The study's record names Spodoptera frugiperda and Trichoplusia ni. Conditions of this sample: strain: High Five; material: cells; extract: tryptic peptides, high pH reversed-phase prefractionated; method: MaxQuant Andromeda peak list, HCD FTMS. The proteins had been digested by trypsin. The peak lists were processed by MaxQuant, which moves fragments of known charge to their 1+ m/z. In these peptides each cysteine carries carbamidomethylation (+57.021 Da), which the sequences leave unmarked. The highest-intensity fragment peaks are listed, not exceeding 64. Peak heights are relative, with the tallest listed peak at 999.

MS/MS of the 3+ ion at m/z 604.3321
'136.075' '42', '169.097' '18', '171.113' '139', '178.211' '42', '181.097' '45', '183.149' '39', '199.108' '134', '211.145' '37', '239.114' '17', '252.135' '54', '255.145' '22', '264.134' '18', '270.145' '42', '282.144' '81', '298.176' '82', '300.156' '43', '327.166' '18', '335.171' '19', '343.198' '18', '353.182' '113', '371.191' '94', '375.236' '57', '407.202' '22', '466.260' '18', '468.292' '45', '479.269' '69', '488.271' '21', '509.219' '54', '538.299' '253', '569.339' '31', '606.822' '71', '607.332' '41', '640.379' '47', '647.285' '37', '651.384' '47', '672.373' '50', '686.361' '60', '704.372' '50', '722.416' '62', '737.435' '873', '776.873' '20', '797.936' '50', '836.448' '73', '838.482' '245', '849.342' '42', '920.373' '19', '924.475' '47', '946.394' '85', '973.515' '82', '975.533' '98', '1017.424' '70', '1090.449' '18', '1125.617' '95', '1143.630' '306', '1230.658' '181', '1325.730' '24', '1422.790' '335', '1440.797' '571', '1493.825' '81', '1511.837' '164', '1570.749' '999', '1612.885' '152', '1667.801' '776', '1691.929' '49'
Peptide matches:
1) TPTAPLSPAHTPATPVPR, near certain, 99%
Modified residues: none
Chemical formula: C81H131N23O24
Calculated monoisotopic mass: 1809.9737 Da
Precursor mass error: +0.4 ppm
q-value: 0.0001
From protein: EH domain-binding protein 1 (LOC113505705, A0A7E5WVJ8)
Measured neutral mass: 1809.974 Da
Peak annotations:
'136.075' '42' "none", '169.097' '18' "int. AP", '171.113' '139' "a2", '178.211' '42' "none", '181.097' '45' "b2-H2O", '183.149' '39' "int. PL-CO", '199.108' '134' "b2", '211.145' '37' "int. PL", '239.114' '17' "int. HT", '252.135' '54' "int. PTA-H2O", '255.145' '22' "y2-NH3", '264.134' '18' "none", '270.145' '42' "int. PTA", '282.144' '81' "b3-H2O", '298.176' '82' "int. PLS", '300.156' '43' "b3", '327.166' '18' "none", '335.171' '19' "none", '343.198' '18' "a4", '353.182' '113' "b4-H2O", '371.191' '94' "b4", '375.236' '57' "none", '407.202' '22' "int. PAHT", '466.260' '18' "none", '468.292' '45' "y4", '479.269' '69' "y9-H2O 2+", '488.271' '21' "y9 2+", '509.219' '54' "none", '538.299' '253' "y16 3+", '569.339' '31' "y5", '606.822' '71' "y12-H2O 2+", '607.332' '41' "none", '640.379' '47' "y6", '647.285' '37' "none", '651.384' '47' "none", '672.373' '50' "y13 2+", '686.361' '60' "none", '704.372' '50' "none", '722.416' '62' "none", '737.435' '873' "y7", '776.873' '20' "none", '797.936' '50' "y16-H2O 2+", '836.448' '73' "b9", '838.482' '245' "y8", '849.342' '42' "none", '920.373' '19' "none", '924.475' '47' "none", '946.394' '85' "none", '973.515' '82' "b10", '975.533' '98' "y9", '1017.424' '70' "none", '1090.449' '18' "none", '1125.617' '95' "y11-H2O", '1143.630' '306' "y11", '1230.658' '181' "y12", '1325.730' '24' "y13-H2O", '1422.790' '335' "y14-H2O", '1440.797' '571' "y14", '1493.825' '81' "y15-H2O", '1511.837' '164' "y15", '1570.749' '999' "none", '1612.885' '152' "y16", '1667.801' '776' "none", '1691.929' '49' "y17-H2O"